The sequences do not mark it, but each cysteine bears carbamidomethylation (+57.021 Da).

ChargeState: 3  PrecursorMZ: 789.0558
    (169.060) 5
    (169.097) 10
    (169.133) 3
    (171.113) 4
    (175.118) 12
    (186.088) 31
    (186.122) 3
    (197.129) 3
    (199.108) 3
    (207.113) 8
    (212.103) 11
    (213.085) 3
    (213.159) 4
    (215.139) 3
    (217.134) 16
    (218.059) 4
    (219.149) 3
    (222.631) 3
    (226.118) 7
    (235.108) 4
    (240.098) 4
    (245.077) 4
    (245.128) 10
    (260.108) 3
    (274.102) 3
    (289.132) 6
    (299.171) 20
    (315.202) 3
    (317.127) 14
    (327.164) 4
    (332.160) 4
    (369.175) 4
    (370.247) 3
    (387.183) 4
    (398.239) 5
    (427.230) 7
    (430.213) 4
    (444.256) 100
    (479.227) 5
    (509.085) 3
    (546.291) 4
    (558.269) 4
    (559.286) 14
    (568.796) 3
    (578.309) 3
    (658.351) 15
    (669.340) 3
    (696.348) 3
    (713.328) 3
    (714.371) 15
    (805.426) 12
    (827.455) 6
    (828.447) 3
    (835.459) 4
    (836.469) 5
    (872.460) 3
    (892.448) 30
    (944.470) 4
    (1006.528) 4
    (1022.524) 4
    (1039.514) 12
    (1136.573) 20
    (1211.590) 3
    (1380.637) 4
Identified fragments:
444.256: y4
186.088: b2
892.448: y8
1136.573: y10
299.171: b3
217.134: int. PF-CO
658.351: y6
714.371: b7
559.286: y5
317.127: int. VCG
805.426: y7
175.118: y1
1039.514: y9
169.097: int. PA
245.128: int. PF
207.113: int. FS-CO
427.230: y4-NH3
827.455: b8
169.060: b2-NH3
479.227: int. PFSF
398.239: b4
235.108: int. FS
332.160: int. PFS
430.213: int. LVCG
1380.637: y12
245.077: int. DE
213.159: int. LV
171.113: int. LG
218.059: int. CG
558.269: b5
696.348: b7-H2O
1211.590: b12-H2O
222.631: y4++
370.247: a4
274.102: int. GTD
260.108: int. VC
568.796: y10++
213.085: int. DP
Peptide call: GQLVCGVLGTDEPFSFVDPATR
Assignment confidence: near certain, 99%
Mods: only the fixed ones
Chemical formula: C104H161N27O34S
Monoisotopic mass: 2364.1420 Da
Cleavages seen: 15 of 21
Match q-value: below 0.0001
Source protein: Amino-acid-binding periplasmic abc transporter protein (Rmet_0690, Q1LQK0)
Residues: 40-61
Precursor neutral mass: 2364.146 Da
Residues whose order the peaks leave open: G1-Q2, G6-V7, G9-T10, D11-E12, P19-T21

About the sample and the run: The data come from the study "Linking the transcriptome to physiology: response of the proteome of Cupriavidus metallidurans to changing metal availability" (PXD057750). Sample: Cupriavidus metallidurans CH34. Experimental condition: medium: Tris-buffered mineral salt medium with sodium gluconate. Enzymatic digestion was performed using trypsin. MS/MS on Orbitrap Exploris 480, fragmentation by HCD.